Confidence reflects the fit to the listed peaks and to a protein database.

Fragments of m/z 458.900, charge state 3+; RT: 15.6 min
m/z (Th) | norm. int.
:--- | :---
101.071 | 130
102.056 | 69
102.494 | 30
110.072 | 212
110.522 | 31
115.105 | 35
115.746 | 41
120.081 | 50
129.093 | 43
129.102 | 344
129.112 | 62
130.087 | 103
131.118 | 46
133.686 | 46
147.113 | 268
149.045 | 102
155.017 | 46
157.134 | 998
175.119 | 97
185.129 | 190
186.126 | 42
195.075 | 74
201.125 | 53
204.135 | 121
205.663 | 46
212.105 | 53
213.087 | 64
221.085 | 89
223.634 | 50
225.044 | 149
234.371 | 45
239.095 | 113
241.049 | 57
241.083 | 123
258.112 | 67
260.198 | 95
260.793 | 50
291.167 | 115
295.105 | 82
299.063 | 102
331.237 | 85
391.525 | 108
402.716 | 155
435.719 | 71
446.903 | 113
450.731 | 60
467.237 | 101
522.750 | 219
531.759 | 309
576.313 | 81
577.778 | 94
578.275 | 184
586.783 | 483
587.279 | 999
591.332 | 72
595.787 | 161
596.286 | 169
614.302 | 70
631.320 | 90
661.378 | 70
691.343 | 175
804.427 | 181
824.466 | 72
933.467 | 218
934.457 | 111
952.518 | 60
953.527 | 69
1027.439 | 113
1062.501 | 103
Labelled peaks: imm Q (101.071), imm E (102.056), y1-H2O (129.102), y1-NH3 (130.087), y1 (147.113), a2 (157.134), b2 (185.129), y2-H2O (186.126), y2 (204.135), y3 (291.167), y7 2+ (402.716), y8 2+ (467.237), y9-H2O 2+ (522.750), y9 2+ (531.759), y5 (576.313), b10-NH3 2+ (577.778), y10-H2O 2+ (586.783), y10-NH3 2+ (587.279), y10 2+ (595.787), y10 2+ isotope (596.286), y6 (691.343), y7 (804.427), y8 (933.467), y9 (1062.501)
Ranked matches:
* ALQEEIDRESGK	99%
Modified residues: none
Explained intensity: 62%
Bonds covered: 9 of 11
Protein match: Lysine-rich nucleolar protein 1 (KNOP1, Q1ED39)
Position in protein: 334-345
Neutral mass: 1373.678 Da

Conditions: Sample source (organism): Homo sapiens. Experimental condition: strain: HepG2; material: cell lysate; extract: biotinylated RNA probe streptavidin pull-down; fraction: gel band 04. The proteins underwent trypsin digestion. The measurements were made on Orbitrap Fusion Lumos.